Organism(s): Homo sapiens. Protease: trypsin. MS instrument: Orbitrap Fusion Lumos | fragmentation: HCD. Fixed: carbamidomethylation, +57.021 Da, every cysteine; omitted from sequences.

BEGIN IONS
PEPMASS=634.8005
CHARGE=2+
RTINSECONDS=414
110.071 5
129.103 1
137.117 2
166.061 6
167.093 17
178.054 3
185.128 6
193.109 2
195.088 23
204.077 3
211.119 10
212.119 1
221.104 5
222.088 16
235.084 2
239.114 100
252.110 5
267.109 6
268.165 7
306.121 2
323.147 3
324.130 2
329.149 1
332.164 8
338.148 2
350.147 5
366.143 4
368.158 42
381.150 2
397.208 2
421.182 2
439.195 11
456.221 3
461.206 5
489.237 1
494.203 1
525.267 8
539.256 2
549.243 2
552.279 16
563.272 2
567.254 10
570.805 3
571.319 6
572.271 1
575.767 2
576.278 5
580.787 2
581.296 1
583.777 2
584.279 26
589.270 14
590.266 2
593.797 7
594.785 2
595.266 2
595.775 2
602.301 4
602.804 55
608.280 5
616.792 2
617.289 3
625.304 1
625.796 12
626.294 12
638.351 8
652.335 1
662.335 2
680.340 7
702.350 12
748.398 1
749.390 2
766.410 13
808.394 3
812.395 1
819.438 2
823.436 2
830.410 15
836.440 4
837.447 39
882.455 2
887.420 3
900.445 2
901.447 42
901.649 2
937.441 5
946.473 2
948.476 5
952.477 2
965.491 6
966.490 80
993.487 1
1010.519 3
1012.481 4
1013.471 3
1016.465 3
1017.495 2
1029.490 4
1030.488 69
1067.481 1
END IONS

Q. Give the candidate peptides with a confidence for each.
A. THEAQIQEM(ox)R(+10) (firm)

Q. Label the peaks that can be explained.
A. 185.128 y1 | 332.164 y2 | 461.206 y3 | 589.270 y4 | 702.350 y5 | 830.410 y6 | 901.447 y7 | 1030.488 y8 | 584.279 y9++ | 239.114 b2 | 368.158 b3 | 439.195 b4 | 567.254 b5 | 680.340 b6 | 808.394 b7 | 937.441 b8 | 268.165 y2-CH4SO | 397.208 y3-CH4SO | 525.267 y4-CH4SO | 638.351 y5-CH4SO | 766.410 y6-CH4SO | 812.395 y6-H2O | 837.447 y7-CH4SO | 966.490 y8-CH4SO | 1012.481 y8-H2O | 1013.471 y8-NH3 | 552.279 y9-CH4SO++ | 575.767 y9-NH3++ | 221.104 b2-H2O | 350.147 b3-H2O | 421.182 b4-H2O | 549.243 b5-H2O | 662.335 b6-H2O | 211.119 a2 | 539.256 a5 | 602.804 p-CH4SO++ | 625.796 p-H2O++ | 626.294 p-NH3++ | 267.109 internal HE | 329.149 internal EAQ | 338.148 internal HEA | 110.071 imm(H)

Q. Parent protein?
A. Myosin-9 (MYH9, P35579), residues 1182 to 1191.

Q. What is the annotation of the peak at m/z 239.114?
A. m/z 239.114 is assigned as b2, that is, the first 2 residues (TH), charge 1+.

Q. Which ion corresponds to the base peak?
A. m/z 239.114, ion b2, the first 2 residues (TH), charge 1+.